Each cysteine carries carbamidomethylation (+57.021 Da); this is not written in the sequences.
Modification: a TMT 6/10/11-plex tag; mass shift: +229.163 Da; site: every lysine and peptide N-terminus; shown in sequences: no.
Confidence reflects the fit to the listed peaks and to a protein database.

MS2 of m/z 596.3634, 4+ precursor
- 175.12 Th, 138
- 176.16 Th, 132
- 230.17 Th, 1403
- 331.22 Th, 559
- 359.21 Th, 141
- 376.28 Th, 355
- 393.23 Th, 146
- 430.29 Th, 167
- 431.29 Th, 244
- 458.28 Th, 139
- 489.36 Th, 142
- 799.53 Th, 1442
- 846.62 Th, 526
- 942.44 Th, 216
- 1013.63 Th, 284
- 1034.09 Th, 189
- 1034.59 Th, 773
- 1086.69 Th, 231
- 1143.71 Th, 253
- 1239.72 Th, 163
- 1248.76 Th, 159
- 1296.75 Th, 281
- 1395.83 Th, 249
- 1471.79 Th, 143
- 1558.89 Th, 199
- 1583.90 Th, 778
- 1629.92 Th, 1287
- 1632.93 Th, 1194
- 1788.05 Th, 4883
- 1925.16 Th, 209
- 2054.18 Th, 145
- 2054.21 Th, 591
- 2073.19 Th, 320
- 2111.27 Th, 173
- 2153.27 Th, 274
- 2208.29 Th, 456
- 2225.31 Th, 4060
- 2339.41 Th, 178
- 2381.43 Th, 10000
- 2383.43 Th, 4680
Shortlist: {"VEGTLKGPEVDLKGPR": "90%"}
Modifications: only the fixed ones
Elemental formula: C98[13C]12H187N24[15N]3O30
Calculated monoisotopic mass: 2381.4251 Da
Error: -0.2 ppm
Bond coverage: 7 of 15
Protein match: Neuroblast differentiation-associated protein AHNAK (AHNAK, Q09666)
Residues the ladder does not order: V1-E2, G3-K6, P8-E9, V10-D11, L12-G14
Fragment matches:
- 175.12 Th, 138 = y1
- 176.16 Th, 132 = ?
- 230.17 Th, 1403 = intact tag
- 331.22 Th, 559 = ?
- 359.21 Th, 141 = ?
- 376.28 Th, 355 = ?
- 393.23 Th, 146 = ?
- 430.29 Th, 167 = a2
- 431.29 Th, 244 = ?
- 458.28 Th, 139 = b2
- 489.36 Th, 142 = ?
- 799.53 Th, 1442 = y5
- 846.62 Th, 526 = ?
- 942.44 Th, 216 = ?
- 1013.63 Th, 284 = y7
- 1034.09 Th, 189 = ?
- 1034.59 Th, 773 = ?
- 1086.69 Th, 231 = b6
- 1143.71 Th, 253 = b7
- 1239.72 Th, 163 = y9
- 1248.76 Th, 159 = ?
- 1296.75 Th, 281 = y10
- 1395.83 Th, 249 = ?
- 1471.79 Th, 143 = ?
- 1558.89 Th, 199 = ?
- 1583.90 Th, 778 = b11
- 1629.92 Th, 1287 = ?
- 1632.93 Th, 1194 = ?
- 1788.05 Th, 4883 = ?
- 1925.16 Th, 209 = y14
- 2054.18 Th, 145 = ?
- 2054.21 Th, 591 = ?
- 2073.19 Th, 320 = ?
- 2111.27 Th, 173 = b14
- 2153.27 Th, 274 = ?
- 2208.29 Th, 456 = ?
- 2225.31 Th, 4060 = ?
- 2339.41 Th, 178 = ?
- 2381.43 Th, 10000 = ?
- 2383.43 Th, 4680 = ?

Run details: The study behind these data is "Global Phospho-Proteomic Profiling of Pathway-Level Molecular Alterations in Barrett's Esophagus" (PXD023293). The analysed material came from Homo sapiens. The sample: material: esophageal biopsy; multiplexed: Barrett's esophagus, paired adjacent normal and non-Barrett's control biopsies. The proteins underwent trypsin digestion. The data come from Q Exactive HF-X. Note that fragments of known charge are reported as if singly charged.